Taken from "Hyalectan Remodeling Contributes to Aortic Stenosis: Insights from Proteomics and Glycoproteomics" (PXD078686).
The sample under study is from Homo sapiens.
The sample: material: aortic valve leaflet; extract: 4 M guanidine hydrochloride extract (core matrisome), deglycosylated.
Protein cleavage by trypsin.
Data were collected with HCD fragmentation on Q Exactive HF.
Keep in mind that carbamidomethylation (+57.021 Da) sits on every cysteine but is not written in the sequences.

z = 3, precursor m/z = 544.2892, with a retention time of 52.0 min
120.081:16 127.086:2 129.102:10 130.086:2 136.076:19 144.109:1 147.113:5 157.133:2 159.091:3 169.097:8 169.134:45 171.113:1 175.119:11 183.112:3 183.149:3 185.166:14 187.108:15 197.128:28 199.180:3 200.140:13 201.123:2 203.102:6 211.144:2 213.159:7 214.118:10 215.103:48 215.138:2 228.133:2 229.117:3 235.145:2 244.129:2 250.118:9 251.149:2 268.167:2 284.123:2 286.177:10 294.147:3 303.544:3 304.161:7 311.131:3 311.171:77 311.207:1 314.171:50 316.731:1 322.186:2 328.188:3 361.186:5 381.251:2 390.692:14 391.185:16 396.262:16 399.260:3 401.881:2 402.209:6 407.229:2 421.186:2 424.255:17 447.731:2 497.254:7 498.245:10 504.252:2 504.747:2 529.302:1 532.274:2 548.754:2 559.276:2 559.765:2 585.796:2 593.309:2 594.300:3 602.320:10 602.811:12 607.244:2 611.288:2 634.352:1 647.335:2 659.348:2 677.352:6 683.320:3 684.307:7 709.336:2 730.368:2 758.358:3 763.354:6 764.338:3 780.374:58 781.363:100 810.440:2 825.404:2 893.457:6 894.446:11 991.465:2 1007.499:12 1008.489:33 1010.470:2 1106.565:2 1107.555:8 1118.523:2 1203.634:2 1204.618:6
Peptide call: VDVIPVNLPGEHGQ(deam)R
Certainty: 99%
Molecular formula: C71H115N21O23
Theoretical neutral mass: 1629.8475 Da
Bonds covered: 12 of 14
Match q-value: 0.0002
From protein: Fibronectin (FN1, P02751)
Residues: 939-953
Precursor neutral mass: 1629.846 Da
Stretches of unproven order: V1-D2, G10-E11
Peak identities: {"169.134": "internal PV-CO", "175.119": "y(1)", "183.149": "internal IP-CO", "185.166": "internal VI-CO", "187.108": "a(2)", "197.128": "internal PV", "200.140": "internal NL-CO", "211.144": "internal IP", "213.159": "internal VI", "214.118": "internal VN", "215.103": "b(2)", "228.133": "internal NL", "268.167": "internal LPG", "284.123": "internal PGE", "286.177": "a(3)", "304.161": "y(2)", "311.171": "internal PVN", "314.171": "b(3)", "328.188": "internal DVI", "361.186": "y(3)", "391.185": "y(7)^2+", "421.186": "internal PGEH", "424.255": "internal IPVN", "447.731": "y(8)^2+", "498.245": "y(4)", "504.747": "y(9)^2+", "594.300": "y(11)-NH3^2+", "602.811": "y(11)^2+", "659.348": "y(12)^2+", "684.307": "y(6)", "763.354": "y(7)-H2O", "764.338": "y(7)-NH3", "781.363": "y(7)", "894.446": "y(8)", "991.465": "y(9)-NH3", "1008.489": "y(9)", "1107.555": "y(10)", "1204.618": "y(11)"}